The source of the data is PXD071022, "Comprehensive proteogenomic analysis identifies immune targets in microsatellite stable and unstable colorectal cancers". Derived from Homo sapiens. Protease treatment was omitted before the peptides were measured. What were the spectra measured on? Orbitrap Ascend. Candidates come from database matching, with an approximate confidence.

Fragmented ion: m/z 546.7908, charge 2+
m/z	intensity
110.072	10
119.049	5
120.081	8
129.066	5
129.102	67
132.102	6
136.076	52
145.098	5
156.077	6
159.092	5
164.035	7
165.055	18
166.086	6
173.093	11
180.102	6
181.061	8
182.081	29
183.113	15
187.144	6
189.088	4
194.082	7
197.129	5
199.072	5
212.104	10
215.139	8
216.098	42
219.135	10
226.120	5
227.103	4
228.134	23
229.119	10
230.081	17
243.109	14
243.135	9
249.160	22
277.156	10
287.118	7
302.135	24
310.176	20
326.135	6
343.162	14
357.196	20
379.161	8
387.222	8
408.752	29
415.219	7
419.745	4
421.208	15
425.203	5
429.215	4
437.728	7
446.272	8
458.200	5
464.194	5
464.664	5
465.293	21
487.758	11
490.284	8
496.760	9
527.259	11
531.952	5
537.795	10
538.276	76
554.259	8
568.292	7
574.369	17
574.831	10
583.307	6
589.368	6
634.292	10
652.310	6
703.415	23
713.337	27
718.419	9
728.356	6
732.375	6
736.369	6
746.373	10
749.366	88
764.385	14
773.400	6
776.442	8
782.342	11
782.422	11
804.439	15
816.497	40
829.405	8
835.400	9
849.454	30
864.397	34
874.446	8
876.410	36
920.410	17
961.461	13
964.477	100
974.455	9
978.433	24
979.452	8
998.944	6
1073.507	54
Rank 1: KDMERLTSL (99%)
Elemental formula: C45H81N13O16S | Error: +2.3 ppm | Explained intensity: 18% | Backbone bonds with an ion: 7 of 8 | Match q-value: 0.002 | Organism: Homo sapiens | Precursor neutral mass: 1091.567 Da
Annotation: 132.102 (y1) | 219.135 (y2) | 226.120 (b2-H2O) | 227.103 (b2-NH3) | 429.215 (b7-NH3(2+)) | 437.728 (b7(2+)) | 538.276 (precursor-NH3(2+)) | 589.368 (y5) | 718.419 (y6) | 773.400 (b6) | 849.454 (y7) | 874.446 (b7) | 964.477 (y8)
Probable co-eluting peptide: LNDPNPMKY [z=2] - 182.081 (y1) | 228.134 (b2) | 310.176 (y2) | 343.162 (b3) | 554.259 (b5) | 652.310 (y5) | 749.366 (y6) | 864.397 (y7) | 978.433 (y8)